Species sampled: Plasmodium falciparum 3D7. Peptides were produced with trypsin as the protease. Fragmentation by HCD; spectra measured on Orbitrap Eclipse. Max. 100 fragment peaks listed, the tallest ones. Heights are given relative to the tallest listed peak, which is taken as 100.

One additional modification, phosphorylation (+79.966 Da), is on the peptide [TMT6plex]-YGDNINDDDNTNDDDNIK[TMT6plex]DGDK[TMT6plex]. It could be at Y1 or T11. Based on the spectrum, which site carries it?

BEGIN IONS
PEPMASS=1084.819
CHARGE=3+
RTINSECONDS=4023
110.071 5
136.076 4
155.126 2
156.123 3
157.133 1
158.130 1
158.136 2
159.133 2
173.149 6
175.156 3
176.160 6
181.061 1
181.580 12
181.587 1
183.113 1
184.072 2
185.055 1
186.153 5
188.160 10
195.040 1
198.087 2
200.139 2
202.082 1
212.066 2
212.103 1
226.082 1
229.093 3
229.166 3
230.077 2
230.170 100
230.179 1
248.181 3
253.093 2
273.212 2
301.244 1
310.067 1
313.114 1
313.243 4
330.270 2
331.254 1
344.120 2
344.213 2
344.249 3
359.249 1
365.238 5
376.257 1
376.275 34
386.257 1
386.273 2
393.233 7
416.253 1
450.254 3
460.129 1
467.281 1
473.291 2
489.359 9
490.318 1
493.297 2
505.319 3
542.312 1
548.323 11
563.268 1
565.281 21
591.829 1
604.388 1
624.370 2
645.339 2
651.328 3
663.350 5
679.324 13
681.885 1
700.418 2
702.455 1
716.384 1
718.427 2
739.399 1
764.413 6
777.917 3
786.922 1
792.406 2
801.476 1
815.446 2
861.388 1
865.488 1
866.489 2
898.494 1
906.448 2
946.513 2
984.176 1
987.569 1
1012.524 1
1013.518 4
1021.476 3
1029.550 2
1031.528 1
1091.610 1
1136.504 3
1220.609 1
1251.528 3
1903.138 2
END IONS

The modification is located at T11, i.e. [TMT6plex]-YGDNINDDDNT[Phospho]NDDDNIK[TMT6plex]DGDK[TMT6plex]. The modification must be on T11, not on Y1, to fit b1 at 393.233, b3 at 565.281 and b4 at 679.324.

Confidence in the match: confident
Peak labels:
136.08 → imm. Y
230.17 → cleaved tag
359.25 → y1-NH3
365.24 → a1
376.28 → y1
393.23 → b1
450.25 → b2
460.13 → int NDDD
473.29 → y2-H2O
548.32 → y3
565.28 → b3
624.37 → y7++
645.34 → y4-H2O
651.33 → a4
663.35 → y4
679.32 → b4
681.89 → y8++
700.42 → int DNIK[TMT6plex]
739.40 → y9++
764.41 → a5
792.41 → b5
906.45 → b6
1021.48 → b7
1136.50 → b8
1251.53 → b9